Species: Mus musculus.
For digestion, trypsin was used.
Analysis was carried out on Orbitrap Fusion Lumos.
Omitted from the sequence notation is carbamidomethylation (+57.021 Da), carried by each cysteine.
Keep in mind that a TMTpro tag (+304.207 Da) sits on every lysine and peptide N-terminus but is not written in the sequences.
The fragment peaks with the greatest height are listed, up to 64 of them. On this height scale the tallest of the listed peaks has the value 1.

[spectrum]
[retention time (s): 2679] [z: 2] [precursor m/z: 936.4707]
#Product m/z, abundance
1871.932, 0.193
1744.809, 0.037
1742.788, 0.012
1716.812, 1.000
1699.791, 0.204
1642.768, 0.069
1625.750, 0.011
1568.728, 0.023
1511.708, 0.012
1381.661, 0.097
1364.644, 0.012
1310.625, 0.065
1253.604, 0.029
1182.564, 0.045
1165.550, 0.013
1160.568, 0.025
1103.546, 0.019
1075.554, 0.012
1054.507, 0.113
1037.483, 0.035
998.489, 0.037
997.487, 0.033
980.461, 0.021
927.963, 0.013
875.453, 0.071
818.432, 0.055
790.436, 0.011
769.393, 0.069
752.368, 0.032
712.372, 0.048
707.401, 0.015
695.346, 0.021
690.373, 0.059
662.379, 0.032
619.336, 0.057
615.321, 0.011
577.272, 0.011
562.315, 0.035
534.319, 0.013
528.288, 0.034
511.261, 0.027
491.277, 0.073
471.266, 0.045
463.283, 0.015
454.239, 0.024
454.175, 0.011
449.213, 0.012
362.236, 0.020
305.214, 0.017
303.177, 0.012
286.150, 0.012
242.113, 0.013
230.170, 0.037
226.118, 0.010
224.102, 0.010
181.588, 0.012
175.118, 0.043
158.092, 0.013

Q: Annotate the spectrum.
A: 175.12 (y1), 303.18 (y3), 471.27 (y5), 528.29 (y6), 615.32 (y7), 712.37 (y8), 769.39 (y9), 997.49 (y11), 1054.51 (y12), 1182.56 (y13), 1253.60 (y14), 1310.63 (y15), 1381.66 (y16), 362.24 (b1), 491.28 (b2), 562.32 (b3), 619.34 (b4), 690.37 (b5), 818.43 (b6), 875.45 (b7), 1103.55 (b9), 1160.57 (b10), 158.09 (y1-NH3), 286.15 (y3-NH3), 454.24 (y5-NH3), 511.26 (y6-NH3), 695.35 (y8-NH3), 752.37 (y9-NH3), 980.46 (y11-NH3), 1037.48 (y12-NH3), 1165.55 (y13-NH3), 1364.64 (y16-NH3), 463.28 (a2), 534.32 (a3), 662.38 (a5), 790.44 (a6), 1075.55 (a9), 927.96 (p-NH3^2), 1871.93 (p), 224.10 (internal GPS-H2O), 226.12 (internal GPA), 242.11 (internal GPS), 305.21 (intact tag), 998.49 (y11 13C)

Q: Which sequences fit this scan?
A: GEAGAQGPMGPSGPAGAR
Conf.: 0.99

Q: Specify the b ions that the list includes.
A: b1, b2, b3, b4, b5, b6, b7, b9 and b10.